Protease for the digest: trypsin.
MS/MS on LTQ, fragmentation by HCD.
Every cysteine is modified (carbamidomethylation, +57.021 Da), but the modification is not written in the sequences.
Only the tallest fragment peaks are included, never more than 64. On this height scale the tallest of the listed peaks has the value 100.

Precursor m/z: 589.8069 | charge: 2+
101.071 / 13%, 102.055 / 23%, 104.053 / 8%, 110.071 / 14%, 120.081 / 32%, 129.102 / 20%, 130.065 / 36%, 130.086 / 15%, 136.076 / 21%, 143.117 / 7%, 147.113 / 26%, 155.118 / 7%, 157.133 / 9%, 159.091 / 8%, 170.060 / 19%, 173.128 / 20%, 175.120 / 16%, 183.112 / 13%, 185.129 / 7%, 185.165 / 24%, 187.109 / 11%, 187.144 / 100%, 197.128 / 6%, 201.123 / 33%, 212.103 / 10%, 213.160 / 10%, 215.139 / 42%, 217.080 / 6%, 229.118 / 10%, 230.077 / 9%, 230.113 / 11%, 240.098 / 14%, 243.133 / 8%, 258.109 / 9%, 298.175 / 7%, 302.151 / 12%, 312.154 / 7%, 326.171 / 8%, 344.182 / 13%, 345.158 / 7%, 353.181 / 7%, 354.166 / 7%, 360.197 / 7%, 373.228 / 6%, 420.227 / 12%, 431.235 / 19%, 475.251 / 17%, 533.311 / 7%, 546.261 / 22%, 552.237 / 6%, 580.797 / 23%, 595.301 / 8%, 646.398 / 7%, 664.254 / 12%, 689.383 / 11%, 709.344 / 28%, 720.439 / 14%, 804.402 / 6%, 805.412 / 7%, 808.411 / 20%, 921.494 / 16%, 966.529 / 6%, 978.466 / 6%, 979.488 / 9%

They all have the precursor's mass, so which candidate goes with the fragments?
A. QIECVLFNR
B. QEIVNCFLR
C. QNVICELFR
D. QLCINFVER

Which one? B, QEIVNCFLR.

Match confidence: 0.90
Peak annotations: 101.07 [a1+], 102.06 [immonium E], 120.08 [immonium F], 175.12 [y1+], 230.11 [a2+], 240.10 [b2-H2O+], 258.11 [b2+], 353.18 [b3-H2O+], 354.17 [b3-NH3+], 580.80 [precursor-H2O++], 595.30 [y4+], 709.34 [y5+], 808.41 [y6+], 921.49 [y7+]